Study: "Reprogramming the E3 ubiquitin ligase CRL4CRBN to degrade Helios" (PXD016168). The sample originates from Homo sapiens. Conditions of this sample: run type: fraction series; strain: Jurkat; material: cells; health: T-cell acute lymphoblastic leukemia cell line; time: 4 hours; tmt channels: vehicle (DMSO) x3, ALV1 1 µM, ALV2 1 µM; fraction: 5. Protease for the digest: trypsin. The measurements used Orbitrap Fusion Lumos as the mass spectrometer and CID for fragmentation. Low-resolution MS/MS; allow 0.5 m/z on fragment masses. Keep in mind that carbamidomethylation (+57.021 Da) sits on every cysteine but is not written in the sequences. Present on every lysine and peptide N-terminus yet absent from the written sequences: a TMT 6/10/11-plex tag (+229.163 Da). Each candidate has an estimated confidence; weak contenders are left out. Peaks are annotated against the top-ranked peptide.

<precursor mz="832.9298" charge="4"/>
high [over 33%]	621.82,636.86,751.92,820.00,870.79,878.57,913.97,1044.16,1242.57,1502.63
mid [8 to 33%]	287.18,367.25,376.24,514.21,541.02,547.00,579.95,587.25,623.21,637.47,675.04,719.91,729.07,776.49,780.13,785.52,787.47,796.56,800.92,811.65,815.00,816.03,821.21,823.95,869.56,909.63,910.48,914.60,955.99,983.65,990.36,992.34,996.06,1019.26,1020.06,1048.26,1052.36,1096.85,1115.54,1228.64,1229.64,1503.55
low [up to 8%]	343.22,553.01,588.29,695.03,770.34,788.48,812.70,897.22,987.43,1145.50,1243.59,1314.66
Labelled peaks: 987.43 is y7, 1145.50 is y9, 1242.57 is y10, 621.82 is y10(2+), 1502.63 is y12, 751.92 is y12(2+), 787.47 is y13(2+), 553.01 is b8(2+), 636.86 is b10(2+), 729.07 is b12(2+), 785.52 is b13(2+), 878.57 is b15(2+), 913.97 is b16(2+), 1044.16 is b18(2+), 1052.36 is b27(3+), 820.00 is b14-18(2+), 869.56 is b15-18(2+), 1243.59 is y10 13C, 1503.55 is y12 13C
Call: LPPRPGCPPAPSISVAPYPSACSLEHWR, high
Mods: only the fixed ones
Chemical formula: C147[13C]4H231N40[15N]O40S2
Theoretical neutral mass: 3327.6848 Da
Precursor error: +1.6 ppm
Backbone bonds with an ion: 10 of 27
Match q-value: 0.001
Protein: Valine--tRNA ligase, mitochondrial (VARS2, Q5ST30)
Location: 868-895
Neutral mass: 3327.690 Da
Order not shown by the fragments: L1-P8, P9-A10, P11-S12, S14-V15, P17-Y18, S20-A21, C22-W27